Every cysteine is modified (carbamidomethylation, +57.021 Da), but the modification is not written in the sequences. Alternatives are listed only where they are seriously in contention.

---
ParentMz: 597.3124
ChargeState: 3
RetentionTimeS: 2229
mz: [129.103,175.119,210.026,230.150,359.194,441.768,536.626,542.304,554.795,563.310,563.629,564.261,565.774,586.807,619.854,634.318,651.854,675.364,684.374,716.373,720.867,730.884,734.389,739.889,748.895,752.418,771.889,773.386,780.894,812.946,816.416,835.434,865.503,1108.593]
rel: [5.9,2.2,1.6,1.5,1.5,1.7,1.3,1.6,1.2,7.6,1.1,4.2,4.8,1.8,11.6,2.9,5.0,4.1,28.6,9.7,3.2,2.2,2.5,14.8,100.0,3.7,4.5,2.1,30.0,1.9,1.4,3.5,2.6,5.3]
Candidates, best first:
- TKEEINELNRM(+15.99)IQR: 0.90
Molecular formula: C73H128N24O26S; Mass error: +0.1 ppm; Matched intensity: 71%; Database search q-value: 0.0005; Measured neutral mass: 1788.915 Da; Residues whose order the peaks leave open: I5-Q13
Labelled peaks: {"175.119": "y(1)", "230.150": "b(2)", "359.194": "b(3)", "563.629": "y(13)^3", "619.854": "y(10)-CH4SO^2", "651.854": "y(10)^2", "684.374": "y(11)-CH4SO^2", "716.373": "y(11)^2", "748.895": "y(12)-CH4SO^2", "771.889": "y(12)-H2O^2", "780.894": "y(12)^2", "816.416": "y(6)-NH3"}

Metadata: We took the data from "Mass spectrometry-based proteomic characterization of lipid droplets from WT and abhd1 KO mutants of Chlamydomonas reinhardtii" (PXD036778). Sample origin: Chlamydomonas reinhardtii. Lipid droplets were isolated from nitrogen-starved Chlamydomonas reinhardtii wild type and two abhd1 insertional knockout mutants. Label-free proteomics compares the LD protein composition between the mutants and wild type, with three replicates each. Peptides were generated by digestion with trypsin. Measurements were performed with Q Exactive HF as the instrument.